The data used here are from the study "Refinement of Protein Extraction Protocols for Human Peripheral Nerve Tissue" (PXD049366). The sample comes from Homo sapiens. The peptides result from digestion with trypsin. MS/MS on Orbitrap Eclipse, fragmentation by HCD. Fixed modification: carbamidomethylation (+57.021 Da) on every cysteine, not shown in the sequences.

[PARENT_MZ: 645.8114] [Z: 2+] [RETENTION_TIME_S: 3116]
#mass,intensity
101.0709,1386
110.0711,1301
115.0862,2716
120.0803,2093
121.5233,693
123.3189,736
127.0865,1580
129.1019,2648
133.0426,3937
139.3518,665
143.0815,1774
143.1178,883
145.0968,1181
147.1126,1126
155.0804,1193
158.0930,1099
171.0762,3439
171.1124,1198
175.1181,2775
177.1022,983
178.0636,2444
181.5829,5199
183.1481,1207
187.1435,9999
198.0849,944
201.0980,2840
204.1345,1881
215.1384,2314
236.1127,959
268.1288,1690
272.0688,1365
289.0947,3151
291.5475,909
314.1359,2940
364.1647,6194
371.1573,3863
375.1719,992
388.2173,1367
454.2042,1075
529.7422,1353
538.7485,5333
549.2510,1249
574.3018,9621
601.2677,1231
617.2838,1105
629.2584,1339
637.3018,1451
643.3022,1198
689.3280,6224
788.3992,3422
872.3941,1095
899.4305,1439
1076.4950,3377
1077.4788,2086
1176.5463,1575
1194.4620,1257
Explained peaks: 147.1126 = y1+ +K | 204.1345 = y2+ +G | 364.1647 = y3+ +C | 574.3018 = y5+ +PI | 689.3280 = y6+ +D | 788.3992 = y7+ +V | 1076.4950 = y9+ +CQ | 538.7485 = y9++ | 215.1384 = b2+ +TL | 375.1719 = b3+ +C | 129.1019 = y1-H2O+ | 899.4305 = y8-NH3+ | 529.7422 = y9-H2O++ | 187.1435 = a2+ | 637.3018 = prec-NH3++ | 289.0947 = int(CQ) | 101.0709 = immonium Q | 133.0426 = immonium C(cam)
Top candidate: TLCQVDPICGK
Match confidence: secure
Also possible: none
Mods: only the fixed ones; Elemental formula: C53H91N15O18S2; Monoisotopic mass: 1289.6108 Da; Matched intensity: 51%; Observed mass: 1289.608 Da